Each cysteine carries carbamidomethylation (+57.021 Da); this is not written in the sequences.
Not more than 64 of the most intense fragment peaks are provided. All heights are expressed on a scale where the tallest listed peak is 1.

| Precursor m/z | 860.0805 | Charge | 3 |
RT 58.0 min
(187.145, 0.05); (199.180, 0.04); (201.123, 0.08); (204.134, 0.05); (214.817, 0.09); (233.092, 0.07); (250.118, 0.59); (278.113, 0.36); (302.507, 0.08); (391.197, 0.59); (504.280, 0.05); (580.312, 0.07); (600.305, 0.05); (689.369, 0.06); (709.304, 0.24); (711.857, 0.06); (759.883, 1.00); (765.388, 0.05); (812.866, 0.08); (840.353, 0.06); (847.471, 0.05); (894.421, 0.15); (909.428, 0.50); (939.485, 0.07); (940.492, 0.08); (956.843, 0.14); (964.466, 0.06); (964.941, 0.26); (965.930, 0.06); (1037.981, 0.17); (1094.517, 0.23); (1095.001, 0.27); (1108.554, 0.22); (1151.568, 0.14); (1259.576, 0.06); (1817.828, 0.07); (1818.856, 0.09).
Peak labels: 201.123 (internal VT), 204.134 (y2+), 250.118 (a2+), 278.113 (b2+), 391.197 (b3+), 504.280 (b4+), 580.312 (y5+), 765.388 (y7+), 894.421 (y8+), 909.428 (y16++), 964.941 (y17-NH3++), 1037.981 (y18++), 1094.517 (y19++), 1108.554 (y10+), 1817.828 (y16+)
Rank 1: NYLIEQPECSHVTLEGQNYVGK [0.90]
Molecular formula: C112H172N30O38S
Precursor mass error: +1.1 ppm
Share of listed intensity explained: 54%
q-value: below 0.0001
Protein: LDLR chaperone MESD (100115873, A0A7M7G836)
Organism: Nasonia vitripennis
Residues the ladder does not order: N1-Y2, E5-Q6, P7-V12, T13-L14, G16-Q17, N18-V20, G21-K22

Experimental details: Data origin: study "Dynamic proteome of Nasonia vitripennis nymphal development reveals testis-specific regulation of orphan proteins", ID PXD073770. Sample origin: Nasonia vitripennis. Peptides were produced with trypsin as the protease. Measurements were performed with Q Exactive HF as the instrument.